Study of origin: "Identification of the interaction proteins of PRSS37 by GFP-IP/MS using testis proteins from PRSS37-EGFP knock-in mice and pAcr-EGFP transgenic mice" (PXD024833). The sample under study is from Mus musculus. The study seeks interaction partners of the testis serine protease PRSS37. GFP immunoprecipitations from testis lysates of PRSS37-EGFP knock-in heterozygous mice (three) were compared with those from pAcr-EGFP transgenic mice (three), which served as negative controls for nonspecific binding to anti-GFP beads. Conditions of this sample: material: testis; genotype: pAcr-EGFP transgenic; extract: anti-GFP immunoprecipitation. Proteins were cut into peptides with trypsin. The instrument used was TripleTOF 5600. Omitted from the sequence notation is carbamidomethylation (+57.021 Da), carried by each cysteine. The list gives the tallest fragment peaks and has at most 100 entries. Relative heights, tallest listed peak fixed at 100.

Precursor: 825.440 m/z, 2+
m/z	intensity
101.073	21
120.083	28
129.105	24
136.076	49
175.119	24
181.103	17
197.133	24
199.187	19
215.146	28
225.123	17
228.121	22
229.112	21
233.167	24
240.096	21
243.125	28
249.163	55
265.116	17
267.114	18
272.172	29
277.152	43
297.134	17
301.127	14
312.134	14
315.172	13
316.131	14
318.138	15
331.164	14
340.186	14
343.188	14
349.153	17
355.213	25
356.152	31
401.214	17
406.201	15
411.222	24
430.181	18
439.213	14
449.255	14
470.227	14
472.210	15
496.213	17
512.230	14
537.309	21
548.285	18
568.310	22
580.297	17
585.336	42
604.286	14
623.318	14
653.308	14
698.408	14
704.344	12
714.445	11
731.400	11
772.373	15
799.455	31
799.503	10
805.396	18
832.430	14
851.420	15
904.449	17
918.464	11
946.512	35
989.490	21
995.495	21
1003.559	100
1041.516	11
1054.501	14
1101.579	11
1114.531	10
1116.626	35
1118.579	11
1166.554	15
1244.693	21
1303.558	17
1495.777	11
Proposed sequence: YLEQLGFTIPELAR
Probability: 99%
Chemical formula: C77H120N18O22
Calculated mass: 1648.8825 Da
Organism: Mus musculus
Stretches of unproven order: Y1-L2, P10-A13
Assignments: immonium F (120.083); immonium Y (136.076); y1 (175.119); a2 (249.163); b2 (277.152); int IPE (340.186); b3 (406.201); int PELA (411.222); y5-NH3 (568.310); y5 (585.336); y6 (698.408); b6 (704.344); y7 (799.455); b7 (851.420); y8 (946.512); y9 (1003.559); y10 (1116.626); y11 (1244.693)